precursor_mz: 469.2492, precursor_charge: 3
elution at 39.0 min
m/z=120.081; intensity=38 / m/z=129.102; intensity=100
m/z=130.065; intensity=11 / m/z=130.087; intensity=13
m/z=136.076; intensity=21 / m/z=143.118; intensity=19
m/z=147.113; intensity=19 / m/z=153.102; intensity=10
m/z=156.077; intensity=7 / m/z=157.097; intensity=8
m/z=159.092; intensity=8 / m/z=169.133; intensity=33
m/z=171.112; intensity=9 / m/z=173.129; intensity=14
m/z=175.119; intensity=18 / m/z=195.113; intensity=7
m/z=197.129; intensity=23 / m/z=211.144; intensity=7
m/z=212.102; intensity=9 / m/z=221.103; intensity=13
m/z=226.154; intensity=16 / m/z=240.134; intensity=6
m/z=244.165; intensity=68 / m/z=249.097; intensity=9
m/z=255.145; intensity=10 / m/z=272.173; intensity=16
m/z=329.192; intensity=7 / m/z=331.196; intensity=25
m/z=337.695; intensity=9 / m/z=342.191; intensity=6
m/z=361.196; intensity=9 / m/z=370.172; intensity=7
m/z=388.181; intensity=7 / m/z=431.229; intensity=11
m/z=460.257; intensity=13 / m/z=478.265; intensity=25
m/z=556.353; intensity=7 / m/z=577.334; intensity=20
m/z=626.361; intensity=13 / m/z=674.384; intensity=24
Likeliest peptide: GIKGDSSSPVFSPK (prob. 0.99)
Mods: none
Intensity explained: 71%
Bonds covered: 7 of 13
Measured neutral mass: 1404.726 Da
Fragment ions: 120.08: imm F, 129.10: y1-H2O, 130.09: y1-NH3, 143.12: a2, 147.11: y1, 153.10: b2-H2O, 157.10: y3-H2O^2+, 169.13: int PV-CO, 171.11: b2, 197.13: int PV, 226.15: y2-H2O, 244.17: y2, 331.20: y3, 337.70: y6^2+, 388.18: int KGDS, 431.23: int SPVF, 460.26: y4-H2O, 478.27: y4, 577.33: y5, 674.38: y6

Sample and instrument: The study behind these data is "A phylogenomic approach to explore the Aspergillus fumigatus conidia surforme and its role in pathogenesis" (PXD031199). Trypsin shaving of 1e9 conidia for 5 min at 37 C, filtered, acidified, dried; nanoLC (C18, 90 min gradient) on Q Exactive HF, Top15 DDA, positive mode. The sample: material: conidial surface peptides (trypsin shaving); medium: potato dextrose agar. The peptides come from proteins digested with trypsin. Data were collected on Q Exactive HF.